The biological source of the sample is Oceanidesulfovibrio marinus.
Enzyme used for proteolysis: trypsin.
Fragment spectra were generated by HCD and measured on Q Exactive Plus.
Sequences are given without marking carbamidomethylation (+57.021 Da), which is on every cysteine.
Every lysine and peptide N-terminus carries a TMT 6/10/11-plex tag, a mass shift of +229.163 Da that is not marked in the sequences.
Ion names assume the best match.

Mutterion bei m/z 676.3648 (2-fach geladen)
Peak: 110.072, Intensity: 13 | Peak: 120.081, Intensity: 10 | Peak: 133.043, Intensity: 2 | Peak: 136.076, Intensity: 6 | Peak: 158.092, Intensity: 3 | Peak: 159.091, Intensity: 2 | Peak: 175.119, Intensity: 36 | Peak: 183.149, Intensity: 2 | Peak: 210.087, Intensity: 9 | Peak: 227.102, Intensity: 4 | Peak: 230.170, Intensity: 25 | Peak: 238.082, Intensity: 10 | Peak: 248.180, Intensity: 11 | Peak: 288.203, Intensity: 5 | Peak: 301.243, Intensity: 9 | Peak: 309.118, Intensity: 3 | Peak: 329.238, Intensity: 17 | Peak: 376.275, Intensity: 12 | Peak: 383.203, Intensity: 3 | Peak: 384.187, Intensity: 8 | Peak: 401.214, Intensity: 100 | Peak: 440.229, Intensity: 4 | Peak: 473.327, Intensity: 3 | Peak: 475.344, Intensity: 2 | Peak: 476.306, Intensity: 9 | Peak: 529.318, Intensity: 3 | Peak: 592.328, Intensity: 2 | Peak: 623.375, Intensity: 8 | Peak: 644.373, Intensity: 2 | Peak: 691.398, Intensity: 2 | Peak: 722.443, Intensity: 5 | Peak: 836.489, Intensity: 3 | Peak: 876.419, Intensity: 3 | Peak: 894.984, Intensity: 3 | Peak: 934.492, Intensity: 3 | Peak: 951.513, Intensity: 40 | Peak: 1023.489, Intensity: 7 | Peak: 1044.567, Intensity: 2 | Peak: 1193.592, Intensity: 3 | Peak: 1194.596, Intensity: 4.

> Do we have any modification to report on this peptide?
None.

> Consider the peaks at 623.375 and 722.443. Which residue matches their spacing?
The interval measures 99.068 and matches valine (V), residue mass 99.068.

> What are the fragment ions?
120.081 Imm-F | 158.092 y1-NH3 | 175.119 y1 | 227.102 int. PE | 230.170 whole tag | 301.243 a1 | 329.238 b1 | 383.203 y3-H2O | 384.187 y3-NH3 | 401.214 y3 | 476.306 b2 | 623.375 b3 | 722.443 b4 | 836.489 b5 | 876.419 y7 | 934.492 b6-NH3 | 951.513 b6 | 1023.489 y8

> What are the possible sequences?
VFFVNDPER
Estimated confidence: 0.99
Next best: none in contention

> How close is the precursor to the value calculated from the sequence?
Theoretical m/z 676.3640; mass error +1.2 ppm.

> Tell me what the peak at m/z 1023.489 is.
That's y8 at m/z 1023.489, in other words the last 8 residues (FFVNDPER), charge 1+.

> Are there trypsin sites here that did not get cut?
No missed sites.

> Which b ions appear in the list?
b1, b2, b3, b4, b5 and b6.